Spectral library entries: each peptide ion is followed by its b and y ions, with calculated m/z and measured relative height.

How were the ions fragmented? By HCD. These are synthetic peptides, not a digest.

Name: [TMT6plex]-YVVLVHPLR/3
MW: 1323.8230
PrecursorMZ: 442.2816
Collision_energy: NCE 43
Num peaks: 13
175.12 65 y1
193.13 3 y3++
261.66 7 y4++
288.20 10 y2
385.26 85 y3
393.23 74 b1
492.30 100 b2
522.31 18 y4
591.37 72 b3
621.38 8 y5
704.45 21 b4
734.47 3 y6
803.52 2 b5

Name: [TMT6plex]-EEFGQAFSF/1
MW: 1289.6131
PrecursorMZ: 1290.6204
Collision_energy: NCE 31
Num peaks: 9
253.12 2 y2
359.21 21 b1
488.26 49 b2
635.32 30 b3
692.35 34 b4
820.40 100 b5
891.44 85 b6
1038.51 49 b7
1125.54 24 b8

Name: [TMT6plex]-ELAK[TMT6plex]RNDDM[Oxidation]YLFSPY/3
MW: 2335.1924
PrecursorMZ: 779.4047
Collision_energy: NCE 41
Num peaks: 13
182.08 6 y1
279.13 100 y2
359.21 9 b1
366.17 7 y3
450.80 3 b4++
472.30 4 b2
528.85 2 b5++
543.33 2 b3
585.87 2 b6++
643.39 13 b7++
700.90 33 b8++
774.42 2 b9++
855.95 2 b10++

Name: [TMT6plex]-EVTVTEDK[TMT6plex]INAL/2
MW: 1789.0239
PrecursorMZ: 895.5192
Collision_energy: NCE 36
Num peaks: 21
132.10 1 y1
359.21 100 b1
458.28 52 b2
559.33 52 b3
658.40 41 b4
666.88 11 y10++
680.89 54 b8++
737.43 28 b9++
759.45 18 b5
787.52 49 y5
794.45 50 b10++
829.97 31 b11++
888.49 11 b6
902.55 14 y6
1003.51 43 b7
1031.59 8 y7
1132.64 24 y8
1231.71 8 y9
1332.76 15 y10
1360.77 2 b8
1431.83 12 y11

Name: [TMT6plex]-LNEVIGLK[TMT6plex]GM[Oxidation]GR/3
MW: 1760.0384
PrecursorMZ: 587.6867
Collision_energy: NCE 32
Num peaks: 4
586.34 9 b3
588.36 100 y9++
663.43 9 b8++
685.41 5 b4

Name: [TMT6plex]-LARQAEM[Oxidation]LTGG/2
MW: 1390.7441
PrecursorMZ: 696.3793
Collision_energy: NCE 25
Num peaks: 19
133.06 1 y2
234.11 16 y3
343.25 8 b1
347.19 4 y4
385.25 3 b5++
414.29 3 b2
449.77 18 b6++
523.29 14 b7++
570.39 4 b3
579.83 38 b8++
630.35 100 b9++
658.86 27 b10++
698.45 1 b4
769.49 3 b5
898.53 6 b6
978.47 1 y9
1045.57 4 b7
1049.50 6 y10
1158.65 6 b8

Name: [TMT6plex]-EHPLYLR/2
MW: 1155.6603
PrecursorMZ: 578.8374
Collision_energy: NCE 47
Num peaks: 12
175.12 76 y1
288.20 8 y2
353.71 6 b4++
359.21 62 b1
451.27 7 y3
496.27 100 b2
564.35 4 y4
593.32 6 b3
661.40 27 y5
706.41 6 b4
798.46 16 y6
869.47 3 b5

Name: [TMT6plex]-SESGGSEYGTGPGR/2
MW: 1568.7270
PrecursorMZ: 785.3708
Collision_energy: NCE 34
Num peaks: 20
175.12 38 y1
317.20 43 b1
329.19 28 y3
386.21 36 y4
446.24 51 b2
533.28 36 b3
544.28 14 y6
590.30 12 b4
647.32 10 b5
707.35 85 y7
734.35 27 b6
863.39 100 b7
1026.46 45 b8
1037.46 29 y11
1083.48 50 b9
1124.50 95 y12
1184.53 42 b10
1241.55 34 b11
1253.54 34 y13
1395.62 31 b13

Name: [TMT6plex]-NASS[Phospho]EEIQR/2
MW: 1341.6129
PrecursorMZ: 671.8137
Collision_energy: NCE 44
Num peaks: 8
175.12 100 y1
303.18 17 y2
344.21 57 b1
415.25 48 b2
416.26 42 y3
502.28 16 b3
545.30 25 y4
674.35 10 y5

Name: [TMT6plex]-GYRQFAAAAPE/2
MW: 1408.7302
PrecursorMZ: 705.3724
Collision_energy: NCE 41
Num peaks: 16
148.06 4 y1
245.11 100 y2
287.19 3 b1
316.15 5 y3
441.25 3 b5++
450.26 3 b2
476.76 19 b6++
512.28 36 b7++
547.80 23 b8++
583.32 4 b9++
606.36 7 b3
881.48 2 b5
952.52 5 b6
1023.56 7 b7
1094.59 9 b8
1165.63 2 b9

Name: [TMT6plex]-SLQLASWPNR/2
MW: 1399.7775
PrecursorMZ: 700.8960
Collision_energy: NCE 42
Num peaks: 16
175.12 56 y1
289.16 3 y2
317.20 61 b1
386.21 40 y3
430.29 42 b2
558.34 100 b3
572.29 12 y4
659.33 13 y5
671.43 55 b4
730.36 16 y6
742.47 52 b5
829.50 38 b6
843.45 15 y7
971.51 11 y8
1015.58 2 b7
1084.59 9 y9

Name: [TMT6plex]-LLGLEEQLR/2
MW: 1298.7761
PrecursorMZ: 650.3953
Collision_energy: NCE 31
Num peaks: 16
175.12 60 y1
288.20 7 y2
343.25 94 b1
416.26 48 y3
456.34 47 b2
513.36 18 b3
545.30 53 y4
626.44 45 b4
674.35 14 y5
755.49 86 b5
787.43 10 y6
844.45 72 y7
884.53 52 b6
957.54 100 y8
1012.59 56 b7
1125.67 36 b8

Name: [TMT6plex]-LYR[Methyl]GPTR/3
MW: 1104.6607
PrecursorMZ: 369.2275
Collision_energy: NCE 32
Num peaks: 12
175.12 85 y1
187.11 20 y3++
215.62 21 y4++
276.17 21 y2
338.72 40 b3++
343.25 69 b1
367.23 46 b4++
373.22 37 y3
382.21 32 y6++
430.24 100 y4
466.28 45 b6++
506.32 39 b2

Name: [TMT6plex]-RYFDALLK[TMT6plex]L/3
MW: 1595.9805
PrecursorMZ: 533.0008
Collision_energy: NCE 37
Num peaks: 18
132.10 3 y1
193.64 3 b1++
275.17 2 b2++
348.71 3 b3++
406.22 100 b4++
441.74 14 b5++
489.36 35 y2
498.28 18 b6++
554.82 11 b7++
602.44 30 y3
715.53 8 y4
733.45 2 b8++
786.57 23 y5
811.43 9 b4
882.47 8 b5
901.59 2 y6
995.55 8 b6
1108.64 3 b7